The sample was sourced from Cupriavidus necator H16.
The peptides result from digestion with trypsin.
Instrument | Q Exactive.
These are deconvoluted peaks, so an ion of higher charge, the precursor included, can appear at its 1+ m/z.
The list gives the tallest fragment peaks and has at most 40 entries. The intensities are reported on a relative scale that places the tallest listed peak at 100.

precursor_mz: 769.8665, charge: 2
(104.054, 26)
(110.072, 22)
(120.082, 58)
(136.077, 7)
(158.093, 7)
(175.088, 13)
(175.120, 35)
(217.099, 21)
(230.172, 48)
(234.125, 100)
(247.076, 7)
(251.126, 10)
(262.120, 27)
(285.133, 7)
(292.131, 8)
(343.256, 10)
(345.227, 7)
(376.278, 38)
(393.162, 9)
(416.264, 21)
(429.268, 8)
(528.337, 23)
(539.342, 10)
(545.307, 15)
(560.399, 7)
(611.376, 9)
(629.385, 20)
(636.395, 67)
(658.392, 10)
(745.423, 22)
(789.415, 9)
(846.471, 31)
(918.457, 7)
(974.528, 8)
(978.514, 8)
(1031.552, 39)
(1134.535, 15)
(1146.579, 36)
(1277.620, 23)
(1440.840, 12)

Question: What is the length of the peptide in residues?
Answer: Length: 14 residues.

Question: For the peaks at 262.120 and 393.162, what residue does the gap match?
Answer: The interval measures 131.042 and matches methionine (M), residue mass 131.040.

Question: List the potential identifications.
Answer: NFMDGQTSIEAAVR
Estimated confidence: firm, 99%

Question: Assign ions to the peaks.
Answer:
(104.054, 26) [imm(M)]
(110.072, 22) [?]
(120.082, 58) [imm(F)]
(136.077, 7) [?]
(158.093, 7) [y1-17]
(175.088, 13) [?]
(175.120, 35) [y1]
(217.099, 21) [?]
(230.172, 48) [?]
(234.125, 100) [a2]
(247.076, 7) [internal MD]
(251.126, 10) [?]
(262.120, 27) [b2]
(285.133, 7) [?]
(292.131, 8) [?]
(343.256, 10) [?]
(345.227, 7) [y3]
(376.278, 38) [?]
(393.162, 9) [b3]
(416.264, 21) [y4]
(429.268, 8) [?]
(528.337, 23) [?]
(539.342, 10) [?]
(545.307, 15) [y5]
(560.399, 7) [?]
(611.376, 9) [?]
(629.385, 20) [?]
(636.395, 67) [?]
(658.392, 10) [y6]
(745.423, 22) [y7]
(789.415, 9) [?]
(846.471, 31) [y8]
(918.457, 7) [?]
(974.528, 8) [y9]
(978.514, 8) [?]
(1031.552, 39) [y10]
(1134.535, 15) [?]
(1146.579, 36) [y11]
(1277.620, 23) [y12]
(1440.840, 12) [?]

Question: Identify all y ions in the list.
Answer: y1, y3, y4, y5, y6, y7, y8, y9, y10, y11 and y12.

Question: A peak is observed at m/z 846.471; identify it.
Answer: What appears at m/z 846.471 is y8, namely the last 8 residues (TSIEAAVR), charge 1+.

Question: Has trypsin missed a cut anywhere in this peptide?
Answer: None.

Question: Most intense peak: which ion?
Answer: The peak at m/z 234.125 is the ion a2, which here means the first 2 residues (NF), charge 1+, minus CO.